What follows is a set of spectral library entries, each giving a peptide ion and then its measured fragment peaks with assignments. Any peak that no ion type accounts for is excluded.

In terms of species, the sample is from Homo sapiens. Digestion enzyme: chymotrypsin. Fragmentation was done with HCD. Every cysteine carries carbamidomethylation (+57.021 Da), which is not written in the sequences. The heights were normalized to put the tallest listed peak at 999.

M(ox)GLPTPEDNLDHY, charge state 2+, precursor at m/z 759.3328
MZ:136.076 | ab:27 | ann:imm Y,
MZ:141.066 | ab:27 | ann:b2-CH4SO,
MZ:171.113 | ab:40 | ann:GL internal,
MZ:199.108 | ab:54 | ann:PT internal,
MZ:205.065 | ab:367 | ann:b2,
MZ:254.151 | ab:159 | ann:b3-CH4SO,
MZ:290.154 | ab:125 | ann:a3,
MZ:300.139 | ab:43 | ann:b3-H2O,
MZ:318.149 | ab:788 | ann:b3,
MZ:319.141 | ab:40 | ann:y2,
MZ:434.169 | ab:33 | ann:y3,
MZ:501.714 | ab:95 | ann:y8²⁺,
MZ:600.764 | ab:65 | ann:y10²⁺,
MZ:661.296 | ab:76 | ann:y5,
MZ:684.285 | ab:67 | ann:PEDNLD internal,
MZ:776.323 | ab:44 | ann:y6,
MZ:984.409 | ab:44 | ann:y8-H2O,
MZ:1002.419 | ab:539 | ann:y8,
MZ:1103.467 | ab:63 | ann:y9,
MZ:1182.509 | ab:161 | ann:b11-NH3,
MZ:1200.520 | ab:999 | ann:y10
Certainty: 99%

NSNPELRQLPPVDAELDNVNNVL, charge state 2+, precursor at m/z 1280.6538
MZ:229.093 | ab:52 | ann:NN internal,
MZ:328.162 | ab:92 | ann:NVN internal,
MZ:409.209 | ab:34 | ann:PPVD internal,
MZ:609.289 | ab:38 | ann:PPVDAE internal,
MZ:737.432 | ab:46 | ann:PELRQL internal,
MZ:811.408 | ab:38 | ann:b7,
MZ:939.466 | ab:66 | ann:b8,
MZ:1001.997 | ab:27 | ann:b18²⁺,
MZ:1024.555 | ab:179 | ann:a9,
MZ:1035.525 | ab:56 | ann:b9-NH3,
MZ:1043.023 | ab:29 | ann:b19-NH3²⁺,
MZ:1051.527 | ab:81 | ann:b19²⁺,
MZ:1052.550 | ab:999 | ann:b9,
MZ:1149.602 | ab:68 | ann:b10,
MZ:1157.065 | ab:27 | ann:b21-NH3²⁺,
MZ:1165.568 | ab:38 | ann:b21²⁺,
MZ:1206.598 | ab:52 | ann:b22-NH3²⁺,
MZ:1215.109 | ab:67 | ann:b22²⁺,
MZ:1272.145 | ab:26 | ann:parent-NH3²⁺,
MZ:1345.724 | ab:116 | ann:b12,
MZ:1460.752 | ab:93 | ann:b13,
MZ:1491.739 | ab:52 | ann:y14-NH3,
MZ:1508.761 | ab:272 | ann:y14,
MZ:1531.790 | ab:38 | ann:b14,
MZ:1660.832 | ab:56 | ann:b15,
MZ:1773.916 | ab:39 | ann:b16,
MZ:1888.945 | ab:37 | ann:b17
Certainty: 99%

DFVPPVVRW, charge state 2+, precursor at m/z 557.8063
MZ:120.081 | ab:12 | ann:imm F,
MZ:169.134 | ab:21 | ann:VP-CO internal,
MZ:197.129 | ab:28 | ann:VP internal,
MZ:235.108 | ab:360 | ann:a2,
MZ:263.103 | ab:433 | ann:b2,
MZ:328.698 | ab:144 | ann:y5²⁺,
MZ:361.199 | ab:12 | ann:y2,
MZ:362.172 | ab:40 | ann:b3,
MZ:377.225 | ab:892 | ann:y6²⁺,
MZ:460.268 | ab:19 | ann:y3,
MZ:549.352 | ab:28 | ann:PPVVR internal,
MZ:656.389 | ab:315 | ann:y5,
MZ:753.442 | ab:999 | ann:y6,
MZ:852.510 | ab:55 | ann:y7
Certainty: 99%